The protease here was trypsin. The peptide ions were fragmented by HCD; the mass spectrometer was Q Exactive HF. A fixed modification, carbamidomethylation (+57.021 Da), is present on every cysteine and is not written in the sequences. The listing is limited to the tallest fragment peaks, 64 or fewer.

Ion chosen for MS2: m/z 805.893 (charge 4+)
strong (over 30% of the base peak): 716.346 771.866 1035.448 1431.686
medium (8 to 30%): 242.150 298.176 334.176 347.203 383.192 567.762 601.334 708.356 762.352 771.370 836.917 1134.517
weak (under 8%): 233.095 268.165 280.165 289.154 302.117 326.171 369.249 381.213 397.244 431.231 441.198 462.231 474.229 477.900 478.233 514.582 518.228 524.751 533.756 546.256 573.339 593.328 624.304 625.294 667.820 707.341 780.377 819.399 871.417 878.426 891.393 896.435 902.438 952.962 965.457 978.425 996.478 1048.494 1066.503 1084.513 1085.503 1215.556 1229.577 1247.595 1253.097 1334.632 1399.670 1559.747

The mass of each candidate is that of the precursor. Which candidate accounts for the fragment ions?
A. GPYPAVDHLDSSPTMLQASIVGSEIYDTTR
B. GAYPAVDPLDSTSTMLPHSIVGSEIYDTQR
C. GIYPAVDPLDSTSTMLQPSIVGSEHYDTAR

Choose C, GIYPAVDPLDSTSTMLQPSIVGSEHYDTAR. Matched b and y ion counts: 0 for A, 1 for B and 27 for C.

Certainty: 99%
Labelled peaks: 233.095 (int. TM), 242.150 (int. LQ), 268.165 (int. PAV), 280.165 (int. PSI-H2O), 298.176 (int. PSI), 326.171 (int. DPL), 334.176 (b3), 347.203 (y3), 383.192 (int. PAVD), 397.244 (int. PSIV), 431.231 (b4), 441.198 (int. DPLD), 462.231 (y4), 477.900 (y13^3+), 478.233 (y13^3+ iso1), 518.228 (y9^2+), 567.762 (y10^2+), 573.339 (a6), 593.328 (int. PAVDPL), 601.334 (b6), 624.304 (y11^2+), 625.294 (y5), 667.820 (y12^2+), 707.341 (y13-H2O^2+), 716.346 (y13^2+), 762.352 (y6), 771.370 (y14-H2O^2+), 771.866 (y14-NH3^2+), 780.377 (y14^2+), 836.917 (y15^2+), 891.393 (y7), 902.438 (y16^2+), 952.962 (y17^2+), 978.425 (y8), 996.478 (y18^2+), 1035.448 (y9), 1134.517 (y10), 1247.595 (y11), 1253.097 (y23^2+), 1334.632 (y12), 1399.670 (b14-H2O), 1431.686 (y13), 1559.747 (y14)